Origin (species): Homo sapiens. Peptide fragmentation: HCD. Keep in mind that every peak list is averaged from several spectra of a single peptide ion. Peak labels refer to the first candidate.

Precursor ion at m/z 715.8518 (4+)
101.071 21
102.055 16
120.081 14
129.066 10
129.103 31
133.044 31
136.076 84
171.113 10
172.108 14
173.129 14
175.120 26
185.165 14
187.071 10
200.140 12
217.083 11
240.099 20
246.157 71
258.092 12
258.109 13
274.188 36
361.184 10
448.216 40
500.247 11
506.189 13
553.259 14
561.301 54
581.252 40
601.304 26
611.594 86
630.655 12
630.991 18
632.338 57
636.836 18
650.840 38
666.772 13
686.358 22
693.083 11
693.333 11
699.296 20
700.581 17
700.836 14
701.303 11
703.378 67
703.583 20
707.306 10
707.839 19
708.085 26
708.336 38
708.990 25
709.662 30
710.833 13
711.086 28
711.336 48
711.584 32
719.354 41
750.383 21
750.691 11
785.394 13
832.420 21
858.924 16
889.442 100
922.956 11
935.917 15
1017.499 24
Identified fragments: 175.120 -> y1 +R, 246.157 -> y2 +A, 361.184 -> y3 +D, 448.216 -> y4 +S, 561.301 -> y5 +L, 632.338 -> y6 +A, 703.378 -> y7 +A, 832.420 -> y8 +E, 889.442 -> y9 +G, 1017.499 -> y10 +Q, 200.140 -> b2 +AK, 601.304 -> b11(2+), 650.840 -> b12(2+) +V, 686.358 -> b13(2+) +A, 750.383 -> b14(2+) +Q, 500.247 -> y10-18(2+), 785.394 -> b15-17(2+), 171.113 -> int. AV, 187.071 -> int. GE, 217.083 -> int. SE, 240.099 -> int. EQ-18, 258.109 -> int. EQ, 101.071 -> Q immonium, 102.055 -> E immonium, 133.044 -> C(cam) immonium
Hits:
1. AKC(+57.02)QNSKLEAAVAQSEQQGEAALSDAR	99%
Modifications: carbamidomethylation on C3; Calculated mass: 2859.3781 Da; Share of listed intensity explained: 45%; Bond coverage: 15 of 26; Order taken from the database: A1-K2, C3-A11, S15-Q17